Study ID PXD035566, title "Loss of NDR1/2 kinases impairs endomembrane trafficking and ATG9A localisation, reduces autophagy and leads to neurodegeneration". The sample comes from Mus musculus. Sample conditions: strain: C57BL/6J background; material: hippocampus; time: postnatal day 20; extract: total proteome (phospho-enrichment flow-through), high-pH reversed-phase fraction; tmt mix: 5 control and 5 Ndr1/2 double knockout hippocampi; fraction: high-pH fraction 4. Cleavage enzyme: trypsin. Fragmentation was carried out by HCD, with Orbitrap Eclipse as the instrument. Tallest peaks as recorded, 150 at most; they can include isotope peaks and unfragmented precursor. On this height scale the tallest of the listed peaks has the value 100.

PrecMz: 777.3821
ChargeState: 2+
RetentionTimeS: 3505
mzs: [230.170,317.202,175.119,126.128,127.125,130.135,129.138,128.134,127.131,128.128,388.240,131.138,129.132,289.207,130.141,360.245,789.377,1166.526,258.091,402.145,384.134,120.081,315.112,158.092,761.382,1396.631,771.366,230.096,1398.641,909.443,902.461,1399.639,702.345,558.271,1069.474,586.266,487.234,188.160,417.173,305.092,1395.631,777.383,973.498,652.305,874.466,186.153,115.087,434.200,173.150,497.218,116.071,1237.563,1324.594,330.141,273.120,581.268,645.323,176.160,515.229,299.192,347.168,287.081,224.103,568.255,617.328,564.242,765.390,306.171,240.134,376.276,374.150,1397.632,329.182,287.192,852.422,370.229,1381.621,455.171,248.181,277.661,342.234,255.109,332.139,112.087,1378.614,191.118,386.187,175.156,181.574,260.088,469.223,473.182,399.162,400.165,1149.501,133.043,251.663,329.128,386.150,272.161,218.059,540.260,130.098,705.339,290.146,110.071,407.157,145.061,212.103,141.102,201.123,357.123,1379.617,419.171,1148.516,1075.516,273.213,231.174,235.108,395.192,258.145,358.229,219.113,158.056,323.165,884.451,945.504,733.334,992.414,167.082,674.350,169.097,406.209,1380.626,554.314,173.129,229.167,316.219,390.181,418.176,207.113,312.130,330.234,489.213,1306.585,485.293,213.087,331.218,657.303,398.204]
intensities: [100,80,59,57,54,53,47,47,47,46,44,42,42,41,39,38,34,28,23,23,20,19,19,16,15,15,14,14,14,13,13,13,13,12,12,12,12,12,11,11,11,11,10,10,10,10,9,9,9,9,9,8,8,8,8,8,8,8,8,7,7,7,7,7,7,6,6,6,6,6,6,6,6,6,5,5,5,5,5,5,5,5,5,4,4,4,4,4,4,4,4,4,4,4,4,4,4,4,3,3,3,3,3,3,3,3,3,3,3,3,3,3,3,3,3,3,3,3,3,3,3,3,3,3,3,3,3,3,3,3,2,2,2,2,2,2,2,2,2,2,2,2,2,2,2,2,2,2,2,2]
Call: [TMT6plex]-SAPC[Carbamidomethyl]GSLAFSGDR (99%)
Mass error: -0.7 ppm
Explained intensity: 79%
Bonds covered: 12 of 12
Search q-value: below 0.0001
Taxon: Mus musculus
Measured neutral mass: 1552.750 Da
Order taken from the database: none
What each peak is: 175.119 y1, 290.146 y2, 347.168 y3, 434.200 y4, 581.268 y5, 652.305 y6, 765.390 y7, 852.422 y8, 909.443 y9, 1069.474 y10, 1166.526 y11, 1237.563 y12, 317.202 b1, 388.240 b2, 485.293 b3, 645.323 b4, 702.345 b5, 789.377 b6, 902.461 b7, 973.498 b8, 158.092 y1-NH3, 273.120 y2-NH3, 330.141 y3-NH3, 417.173 y4-NH3, 564.242 y5-NH3, 1148.516 y11-H2O, 1149.501 y11-NH3, 370.229 b2-H2O, 771.366 b6-H2O, 884.451 b7-H2O, 289.207 a1, 360.245 a2, 617.328 a4, 674.350 a5, 761.382 a6, 874.466 a7, 945.504 a8, 777.383 precursor++, 141.102 internal AP-CO, 145.061 internal GS, 169.097 internal AP, 173.129 internal SL-CO, 191.118 internal AF-CO, 201.123 internal SL, 207.113 internal FS-CO, 218.059 internal C[Carbamidomethyl]G, 219.113 internal AF, 230.096 internal PC[Carbamidomethyl]-CO, 235.108 internal FS, 240.134 internal GSL-H2O, 258.091 internal PC[Carbamidomethyl], 258.145 internal GSL, 260.088 internal SGD, 272.161 internal SLA, 287.081 internal C[Carbamidomethyl]GS-H2O, 305.092 internal C[Carbamidomethyl]GS, 315.112 internal PC[Carbamidomethyl]G, 329.128 internal APC[Carbamidomethyl], 329.182 internal GSLA, 386.150 internal APC[Carbamidomethyl]G, 402.145 internal PC[Carbamidomethyl]GS, 407.157 internal FSGD, 418.176 internal C[Carbamidomethyl]GSL, 515.229 internal PC[Carbamidomethyl]GSL, 586.266 internal PC[Carbamidomethyl]GSLA, 112.087 immonium R-NH3, 120.081 immonium F, 133.043 immonium C(cam), 230.170 whole tag, 126.128 reporter, 127.125 reporter, 127.131 reporter, 128.128 reporter, 128.134 reporter, 129.132 reporter, 129.138 reporter, 130.135 reporter, 130.141 reporter, 131.138 reporter, 231.174 whole tag isotope